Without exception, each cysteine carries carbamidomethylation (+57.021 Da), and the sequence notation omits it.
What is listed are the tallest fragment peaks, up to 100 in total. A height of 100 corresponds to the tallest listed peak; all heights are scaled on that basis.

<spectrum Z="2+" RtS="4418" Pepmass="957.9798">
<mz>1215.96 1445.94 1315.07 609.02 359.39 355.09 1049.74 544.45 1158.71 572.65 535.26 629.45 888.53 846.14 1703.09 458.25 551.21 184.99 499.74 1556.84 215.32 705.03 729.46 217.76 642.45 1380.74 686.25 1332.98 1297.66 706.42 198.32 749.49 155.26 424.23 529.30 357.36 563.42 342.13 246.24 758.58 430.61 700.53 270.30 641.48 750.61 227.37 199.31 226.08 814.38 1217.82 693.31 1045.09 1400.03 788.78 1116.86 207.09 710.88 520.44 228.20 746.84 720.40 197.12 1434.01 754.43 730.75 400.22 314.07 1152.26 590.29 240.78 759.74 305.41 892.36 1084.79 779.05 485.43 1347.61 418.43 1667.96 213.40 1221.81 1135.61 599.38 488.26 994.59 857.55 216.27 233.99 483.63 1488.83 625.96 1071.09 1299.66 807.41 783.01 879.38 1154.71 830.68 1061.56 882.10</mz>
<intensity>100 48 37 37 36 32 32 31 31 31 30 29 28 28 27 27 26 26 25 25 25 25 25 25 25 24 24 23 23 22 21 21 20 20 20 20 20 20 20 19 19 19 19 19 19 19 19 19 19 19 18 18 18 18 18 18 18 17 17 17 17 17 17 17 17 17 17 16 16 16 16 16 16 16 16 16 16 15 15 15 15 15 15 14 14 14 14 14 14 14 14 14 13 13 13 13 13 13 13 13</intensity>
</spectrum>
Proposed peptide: VLGAEDDPETETEAVIVK
Conf.: secure
Lower-ranked matches: none close
Mods: none
Chemical formula: C82H135N19O33
Error: -1.0 ppm
Share of listed intensity explained: 17%
Bond coverage: 7 of 17
Source protein: Ribonuclease R (rnr, Q9RXG0)
Species: Deinococcus radiodurans
Residues the ladder does not order: V1-L2, A4-E5, P8-T10, E11-V15, V17-K18
Identified fragments: y(11) (1215.96), y(13) (1445.94), y(3) (359.39), y(8) (888.53), y(16) (1703.09), b(15) (1556.84), y(2) (246.24), b(7) (700.53), b(3) (270.30), y(6)-NH3 (641.48), b(2) (213.40)

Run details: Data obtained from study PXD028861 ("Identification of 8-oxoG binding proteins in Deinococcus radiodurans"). The sample under study is from Deinococcus radiodurans R1 = ATCC 13939 = DSM 20539. Experimental condition: strain: R1 (ATCC 13939); material: whole-cell lysate; genotype: wild type; treatment: 8-oxoG-modified RNA bait; medium: TGY; time: harvested at OD600 0.8; extract: RNA affinity pull-down eluate. For digestion, trypsin was used. Fragmentation type: HCD. Fragments were measured at unit resolution, so match them within 0.5 m/z.